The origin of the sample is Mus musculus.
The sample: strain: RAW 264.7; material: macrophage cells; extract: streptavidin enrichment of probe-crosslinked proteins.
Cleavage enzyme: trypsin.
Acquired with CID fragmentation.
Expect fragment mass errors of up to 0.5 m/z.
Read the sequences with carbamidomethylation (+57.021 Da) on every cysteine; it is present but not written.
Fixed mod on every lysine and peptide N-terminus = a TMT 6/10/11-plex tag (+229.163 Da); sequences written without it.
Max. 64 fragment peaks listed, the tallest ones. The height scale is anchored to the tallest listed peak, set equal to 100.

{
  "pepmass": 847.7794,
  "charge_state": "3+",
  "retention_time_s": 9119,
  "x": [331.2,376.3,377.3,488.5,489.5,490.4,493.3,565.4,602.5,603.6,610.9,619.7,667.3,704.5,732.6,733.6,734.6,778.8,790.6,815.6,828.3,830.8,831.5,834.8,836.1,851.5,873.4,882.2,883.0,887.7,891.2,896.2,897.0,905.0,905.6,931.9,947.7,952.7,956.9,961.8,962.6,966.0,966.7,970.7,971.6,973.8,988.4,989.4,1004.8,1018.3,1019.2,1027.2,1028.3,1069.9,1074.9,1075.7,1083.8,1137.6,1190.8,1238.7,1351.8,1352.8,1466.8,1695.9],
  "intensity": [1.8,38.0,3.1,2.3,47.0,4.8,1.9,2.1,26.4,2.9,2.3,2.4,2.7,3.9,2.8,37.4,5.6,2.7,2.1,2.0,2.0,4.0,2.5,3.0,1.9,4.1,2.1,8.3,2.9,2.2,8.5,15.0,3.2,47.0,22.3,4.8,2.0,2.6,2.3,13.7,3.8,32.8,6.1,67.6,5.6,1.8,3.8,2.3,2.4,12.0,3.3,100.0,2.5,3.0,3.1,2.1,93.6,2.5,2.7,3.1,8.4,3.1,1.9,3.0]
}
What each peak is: 376.3 y1+ +K, 733.6 y2+ +K, 961.8 y4+ +DL, 1695.9 b13+, 1083.8 b15++ +LK, 896.2 b14-H2O++ or y12-NH3++, 905.0 b14++ or y12++, 377.3 y1+ iso1, 734.6 y2+ iso1
Peptide candidates:
- DMEETIEEETSGDLKK (0.95)
PTMs: only the fixed ones
Elemental formula: C99[13C]12H184N21[15N]3O40S
Precursor mass error: +1.1 ppm
Explained intensity: 36%
Bonds covered: 4 of 15
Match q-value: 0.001
Species: Mus musculus
Observed mass: 2540.316 Da
Residues whose order the peaks leave open: D1-G12